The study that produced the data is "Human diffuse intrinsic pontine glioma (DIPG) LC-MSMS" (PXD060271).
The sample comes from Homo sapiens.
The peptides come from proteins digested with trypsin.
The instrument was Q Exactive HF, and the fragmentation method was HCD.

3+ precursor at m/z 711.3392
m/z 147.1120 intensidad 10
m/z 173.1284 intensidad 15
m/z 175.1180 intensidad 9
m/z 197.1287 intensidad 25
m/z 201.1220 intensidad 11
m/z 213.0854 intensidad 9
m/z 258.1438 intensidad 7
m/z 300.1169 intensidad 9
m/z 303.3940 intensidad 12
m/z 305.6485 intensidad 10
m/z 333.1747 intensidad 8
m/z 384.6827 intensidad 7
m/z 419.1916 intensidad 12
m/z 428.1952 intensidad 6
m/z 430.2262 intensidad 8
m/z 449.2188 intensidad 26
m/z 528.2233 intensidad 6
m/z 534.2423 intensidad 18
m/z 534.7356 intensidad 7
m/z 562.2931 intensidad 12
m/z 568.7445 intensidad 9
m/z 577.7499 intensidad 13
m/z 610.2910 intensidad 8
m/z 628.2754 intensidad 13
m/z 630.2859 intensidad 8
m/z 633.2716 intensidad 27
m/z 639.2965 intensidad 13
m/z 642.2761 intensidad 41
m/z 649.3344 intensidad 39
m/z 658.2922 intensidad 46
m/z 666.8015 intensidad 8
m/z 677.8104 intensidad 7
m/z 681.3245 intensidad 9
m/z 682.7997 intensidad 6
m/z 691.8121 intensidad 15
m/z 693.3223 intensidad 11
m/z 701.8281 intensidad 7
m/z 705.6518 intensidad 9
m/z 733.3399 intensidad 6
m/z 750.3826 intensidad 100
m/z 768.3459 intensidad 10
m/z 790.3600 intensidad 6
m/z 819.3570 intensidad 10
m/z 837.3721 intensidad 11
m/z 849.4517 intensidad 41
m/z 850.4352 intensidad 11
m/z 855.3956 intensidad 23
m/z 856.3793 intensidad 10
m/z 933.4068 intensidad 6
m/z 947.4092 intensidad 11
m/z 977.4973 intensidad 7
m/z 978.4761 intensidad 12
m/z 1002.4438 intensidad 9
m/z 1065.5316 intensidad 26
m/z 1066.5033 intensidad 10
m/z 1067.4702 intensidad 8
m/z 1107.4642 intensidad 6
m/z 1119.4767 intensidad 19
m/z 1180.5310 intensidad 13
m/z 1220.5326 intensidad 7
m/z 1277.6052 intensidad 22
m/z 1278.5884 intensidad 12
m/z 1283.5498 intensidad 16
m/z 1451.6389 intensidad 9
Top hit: KSEAGHASSPDSEVTSLC[Propionamide]QK - leaning, 75%
Interpreted peaks: 147.1120 y1 | 449.2188 y3 | 562.2931 y4 | 649.3344 y5 | 750.3826 y6 | 849.4517 y7 | 978.4761 y8 | 1065.5316 y9 | 1180.5310 y10 | 1277.6052 y11 | 639.2965 y11²⁺ | 1451.6389 y13 | 1002.4438 y19²⁺ | 610.2910 b6 | 305.6485 b6²⁺ | 681.3245 b7 | 768.3459 b8 | 384.6827 b8²⁺ | 855.3956 b9 | 428.1952 b9²⁺ | 1067.4702 b11 | 534.2423 b11²⁺ | 577.7499 b12²⁺ | 1283.5498 b13 | 642.2761 b13²⁺ | 691.8121 b14²⁺ | 258.1438 y2-NH3 | 630.2859 y11-H2O²⁺ | 837.3721 b9-H2O | 419.1916 b9-H2O²⁺ | 568.7445 b12-H2O²⁺ | 633.2716 b13-H2O²⁺ | 682.7997 b14-H2O²⁺ | 733.3399 b15-H2O²⁺ | 705.6518 precursor-NH3³⁺ | 173.1284 int(VT-CO) | 201.1220 int(VT) | 213.0854 int(PD) | 300.1169 int(SPD) | 528.2233 int(PDSEV)